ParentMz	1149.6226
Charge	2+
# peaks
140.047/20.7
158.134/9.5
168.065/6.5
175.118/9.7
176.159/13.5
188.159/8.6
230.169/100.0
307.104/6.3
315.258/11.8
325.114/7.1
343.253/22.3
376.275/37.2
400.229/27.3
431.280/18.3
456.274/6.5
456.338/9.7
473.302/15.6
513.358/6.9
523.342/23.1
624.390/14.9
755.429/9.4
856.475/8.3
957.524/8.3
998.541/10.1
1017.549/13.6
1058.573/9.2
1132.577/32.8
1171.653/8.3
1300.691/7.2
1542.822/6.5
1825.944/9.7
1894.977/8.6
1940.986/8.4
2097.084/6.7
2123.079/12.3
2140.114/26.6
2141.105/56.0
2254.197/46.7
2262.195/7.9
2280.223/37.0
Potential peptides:
1) (+229.16)-SRPGELEELTTTMTFK(+229.16)	99%
Modifications: a TMT 6/10/11-plex tag on the N-terminus and a TMT 6/10/11-plex tag on K16
Elemental formula: C95[13C]8H170N22[15N]2O32S
Calculated monoisotopic mass: 2297.2343 Da
Precursor mass error: -1.6 ppm
Matched intensity: 39%
Backbone bonds with an ion: 11 of 15
From protein: FERM domain-containing protein (NEMVEDRAFT_v1g21807, A7SJJ3)
Protein positions: 225-240
Neutral mass: 2297.231 Da
Assigned peaks: tag ion at 230.169, y1 at 376.275, b2-NH3 at 456.274, b2 at 473.302, y2 at 523.342, y3 at 624.390, y4 at 755.429, y5 at 856.475, y6 at 957.524, b7 at 998.541, y7 at 1058.573, y8 at 1171.653, y9 at 1300.691, y11 at 1542.822, y14 at 1825.944

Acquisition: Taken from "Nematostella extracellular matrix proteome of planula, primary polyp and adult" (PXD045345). Origin (species): Nematostella vectensis. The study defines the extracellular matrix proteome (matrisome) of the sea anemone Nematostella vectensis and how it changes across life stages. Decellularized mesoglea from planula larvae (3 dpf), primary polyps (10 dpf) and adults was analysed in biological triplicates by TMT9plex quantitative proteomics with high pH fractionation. Recorded for this sample: material: decellularized mesoglea (extracellular matrix). Cleavage enzyme: trypsin. What were the spectra measured on? Q Exactive.